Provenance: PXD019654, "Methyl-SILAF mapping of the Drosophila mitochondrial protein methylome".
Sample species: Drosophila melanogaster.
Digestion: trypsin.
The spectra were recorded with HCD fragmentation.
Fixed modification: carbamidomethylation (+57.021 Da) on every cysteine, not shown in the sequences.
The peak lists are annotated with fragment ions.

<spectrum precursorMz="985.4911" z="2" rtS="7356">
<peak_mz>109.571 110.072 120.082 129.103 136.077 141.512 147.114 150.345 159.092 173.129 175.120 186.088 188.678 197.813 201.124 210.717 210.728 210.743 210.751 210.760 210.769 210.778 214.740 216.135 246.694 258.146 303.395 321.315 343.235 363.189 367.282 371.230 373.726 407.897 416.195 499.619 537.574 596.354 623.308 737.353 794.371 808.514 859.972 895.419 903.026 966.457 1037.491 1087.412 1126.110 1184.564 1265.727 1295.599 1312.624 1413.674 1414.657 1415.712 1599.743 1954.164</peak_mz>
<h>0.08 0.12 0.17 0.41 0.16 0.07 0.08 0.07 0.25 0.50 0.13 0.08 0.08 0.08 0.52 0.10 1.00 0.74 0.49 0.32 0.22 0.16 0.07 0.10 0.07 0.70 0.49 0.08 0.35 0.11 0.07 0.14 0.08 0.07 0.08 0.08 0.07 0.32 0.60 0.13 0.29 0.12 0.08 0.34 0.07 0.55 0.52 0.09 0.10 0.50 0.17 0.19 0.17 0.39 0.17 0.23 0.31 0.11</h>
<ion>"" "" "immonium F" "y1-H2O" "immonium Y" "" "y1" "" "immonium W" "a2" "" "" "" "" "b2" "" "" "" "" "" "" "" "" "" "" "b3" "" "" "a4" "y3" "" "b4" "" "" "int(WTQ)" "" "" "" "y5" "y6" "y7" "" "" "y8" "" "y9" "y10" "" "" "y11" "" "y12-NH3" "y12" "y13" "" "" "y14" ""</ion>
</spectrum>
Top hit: TVGIWTQFAATGNPYSEK 99%
Modified residues: none | Formula: C90H132N22O28 | Monoisotopic mass: 1968.9581 Da | Precursor error: +4.8 ppm | Intensity explained: 54% | Bond coverage: 14 of 17 | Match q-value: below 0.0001 | Protein match: Carboxylic ester hydrolase (alpha-Est7, Q9VIB5) | Neutral mass: 1968.968 Da | Stretches of unproven order: T1-V2, P14-Y15, S16-E17